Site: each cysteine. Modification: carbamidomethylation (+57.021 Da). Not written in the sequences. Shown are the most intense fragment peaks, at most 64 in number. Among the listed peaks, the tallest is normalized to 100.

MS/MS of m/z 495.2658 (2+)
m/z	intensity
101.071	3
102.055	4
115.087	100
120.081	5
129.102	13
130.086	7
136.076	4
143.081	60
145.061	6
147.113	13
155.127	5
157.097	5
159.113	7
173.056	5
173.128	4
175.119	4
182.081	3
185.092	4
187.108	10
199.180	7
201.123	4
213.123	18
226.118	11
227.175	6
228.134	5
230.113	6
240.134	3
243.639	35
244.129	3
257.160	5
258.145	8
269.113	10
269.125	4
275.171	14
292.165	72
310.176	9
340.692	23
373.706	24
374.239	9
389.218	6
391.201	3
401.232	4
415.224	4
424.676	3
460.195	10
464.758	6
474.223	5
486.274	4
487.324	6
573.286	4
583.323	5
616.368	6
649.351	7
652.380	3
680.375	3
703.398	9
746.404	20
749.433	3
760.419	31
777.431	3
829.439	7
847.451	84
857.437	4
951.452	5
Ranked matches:
1. (carb)-VSGSELVQK (confidence 99%)
Modified residues: carbamylation on the N-terminus
Mass error: -1.9 ppm
Matched intensity: 52%
Organism: Homo sapiens
Stretches of unproven order: none
Fragment annotation:
immonium Q	101.07
immonium E	102.06
a1	115.09
y1-18	129.10
y1-17	130.09
b1	143.08
int SG	145.06
y1	147.11
int VQ	228.13
b2	230.11
y2-18	257.16
y2-17	258.15
b3-18	269.13
y2	275.17
y3	374.24
y8-18^2+	415.22
y4	487.32
y5	616.37
y6	703.40
y7	760.42
y8-18	829.44
y8	847.45

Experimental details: Species sampled: Homo sapiens. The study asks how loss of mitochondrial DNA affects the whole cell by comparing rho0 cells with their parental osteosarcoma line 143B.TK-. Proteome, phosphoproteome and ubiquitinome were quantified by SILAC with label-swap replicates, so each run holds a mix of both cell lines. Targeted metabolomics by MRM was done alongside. The sample: material: cells; strain: 143B.TK- and its rho0 derivative (mixed); method: SILAC labelling, Q Exactive; silac mix: rho0 cells versus parental 143B.TK- cells. Cleavage enzyme: trypsin. Spectra were acquired by HCD fragmentation.